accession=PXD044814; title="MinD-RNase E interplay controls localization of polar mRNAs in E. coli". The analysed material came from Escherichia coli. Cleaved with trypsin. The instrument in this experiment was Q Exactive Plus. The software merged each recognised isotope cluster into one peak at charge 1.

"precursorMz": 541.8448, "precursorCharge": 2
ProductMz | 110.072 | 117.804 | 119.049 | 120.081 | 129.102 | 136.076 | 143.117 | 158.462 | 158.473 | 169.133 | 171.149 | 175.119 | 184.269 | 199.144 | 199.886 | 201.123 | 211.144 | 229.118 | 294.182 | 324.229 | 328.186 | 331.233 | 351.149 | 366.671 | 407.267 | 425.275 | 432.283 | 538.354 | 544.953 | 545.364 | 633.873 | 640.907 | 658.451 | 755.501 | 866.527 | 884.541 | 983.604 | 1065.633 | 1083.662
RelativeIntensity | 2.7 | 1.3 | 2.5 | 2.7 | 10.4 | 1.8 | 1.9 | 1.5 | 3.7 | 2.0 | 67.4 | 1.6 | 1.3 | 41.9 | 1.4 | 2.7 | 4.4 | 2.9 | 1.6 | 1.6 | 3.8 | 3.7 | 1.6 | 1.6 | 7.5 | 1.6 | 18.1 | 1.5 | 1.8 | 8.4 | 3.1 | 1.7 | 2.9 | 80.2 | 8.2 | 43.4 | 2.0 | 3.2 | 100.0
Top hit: VVEPLITLAK, 0.99
Modified residues: none
Formula: C51H91N11O14
Calculated mass: 1081.6747 Da
Intensity explained: 68%
Bonds covered: 7 of 9
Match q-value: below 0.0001
Observed mass: 1081.675 Da
Order taken from the database: L8-K10
Peak identities: 129.102: y1-H2O, 171.149: a2, 199.144: b2, 201.123: y2-NH3, 211.144: internal PL, 229.118: internal VE, 324.229: internal PLI, 328.186: b3, 331.233: y3, 425.275: internal PLIT, 432.283: y4, 538.354: internal PLITL, 545.364: y5, 658.451: y6, 755.501: y7, 866.527: y8-H2O, 884.541: y8, 983.604: y9